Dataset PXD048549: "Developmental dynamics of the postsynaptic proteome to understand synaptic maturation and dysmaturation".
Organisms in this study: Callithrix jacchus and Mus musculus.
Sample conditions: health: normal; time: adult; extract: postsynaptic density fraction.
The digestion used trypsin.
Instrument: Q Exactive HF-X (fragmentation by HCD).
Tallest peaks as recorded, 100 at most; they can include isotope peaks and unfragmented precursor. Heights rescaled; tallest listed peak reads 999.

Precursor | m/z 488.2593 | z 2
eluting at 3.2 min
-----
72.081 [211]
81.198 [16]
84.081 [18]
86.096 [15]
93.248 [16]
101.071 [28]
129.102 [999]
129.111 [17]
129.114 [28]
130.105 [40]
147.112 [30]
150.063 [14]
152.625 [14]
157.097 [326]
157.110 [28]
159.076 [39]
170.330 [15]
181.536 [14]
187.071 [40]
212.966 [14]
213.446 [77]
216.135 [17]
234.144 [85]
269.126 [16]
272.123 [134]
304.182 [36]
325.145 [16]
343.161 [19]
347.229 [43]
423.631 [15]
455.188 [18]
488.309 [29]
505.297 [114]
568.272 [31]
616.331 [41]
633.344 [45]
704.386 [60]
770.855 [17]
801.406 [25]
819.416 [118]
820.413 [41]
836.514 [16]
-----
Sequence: GVDAQGTLSK (99%)
Explained intensity: 84%; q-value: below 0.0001; From protein: Myelin basic protein (MBP, A0A5F4WE24); Position in protein: 303-312; Species: Callithrix jacchus; Residues the ladder does not order: G1-V2, G6-T7
What each peak is: 129.102 (a(2)), 157.097 (b(2)), 72.081 (imm(V)), 272.123 (b(3)), 819.416 (y(8)), 505.297 (y(5)), 234.144 (y(2)), 704.386 (y(7)), 347.229 (y(3)), 820.413 (y(8) M+1), 616.331 (y(6)-NH3), 187.071 (int(DA)), 130.105 (a(2) M+1), 159.076 (int(GT)), 147.112 (y(1)), 101.071 (imm(Q)), 801.406 (y(8)-H2O), 343.161 (b(4)), 84.081 (imm(K-NH3)), 216.135 (y(2)-H2O), 325.145 (b(4)-H2O), 86.096 (imm(L/I))